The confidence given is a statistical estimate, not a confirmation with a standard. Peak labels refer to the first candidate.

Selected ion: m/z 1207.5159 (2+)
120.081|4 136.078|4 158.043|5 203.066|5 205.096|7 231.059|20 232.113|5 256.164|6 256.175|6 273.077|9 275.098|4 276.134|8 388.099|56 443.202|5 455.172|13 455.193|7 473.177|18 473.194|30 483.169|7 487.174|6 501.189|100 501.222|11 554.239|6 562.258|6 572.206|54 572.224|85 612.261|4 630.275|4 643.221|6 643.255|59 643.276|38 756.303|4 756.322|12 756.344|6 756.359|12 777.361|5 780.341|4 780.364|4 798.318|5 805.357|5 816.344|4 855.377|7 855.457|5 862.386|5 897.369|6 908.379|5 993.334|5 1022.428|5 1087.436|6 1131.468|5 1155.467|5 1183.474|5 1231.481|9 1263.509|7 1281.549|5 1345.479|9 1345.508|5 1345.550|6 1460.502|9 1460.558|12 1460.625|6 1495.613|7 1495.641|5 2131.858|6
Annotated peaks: 120.08 [immonium F] | 158.04 [b1] | 231.06 [y2-18] | 232.11 [int CK] | 273.08 [b2] | 276.13 [int AGF] | 388.10 [b3] | 473.19 [a4] | 483.17 [b4-18] | 501.19 [b4] | 572.22 [b5] | 643.26 [b6] | 756.34 [b7] | 780.34 [y8] | 1087.44 [y11] | 1231.48 [y13] | 1345.51 [y14] | 1460.56 [y15] | 1495.61 [y16-64]
Candidate: (+42.01)-DDDIAALVVDNGSGM(+15.99)CKAGFAGDD
How sure: 0.99
Alternative assignments: none
Modified residues: acetylation on the N-terminus and oxidation on M15; Matched intensity: 54%; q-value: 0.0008; Order taken from the database: G12-S13, G14-C16, K17-D24

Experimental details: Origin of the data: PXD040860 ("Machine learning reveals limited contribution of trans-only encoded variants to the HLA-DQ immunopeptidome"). In terms of species, the sample is from Homo sapiens. Sample details: run type: fraction series; strain: IHW09093; material: HLA-homozygous B lymphoblastoid cells; medium: RPMI with 15% fetal bovine serum and sodium pyruvate; extract: HLA-DQ-bound peptides (SPVL3 antibody affinity eluate); fraction: RP-HPLC fraction 26. Keep in mind that nobody digested this sample with a protease before measuring it. Instrument | TripleTOF 5600.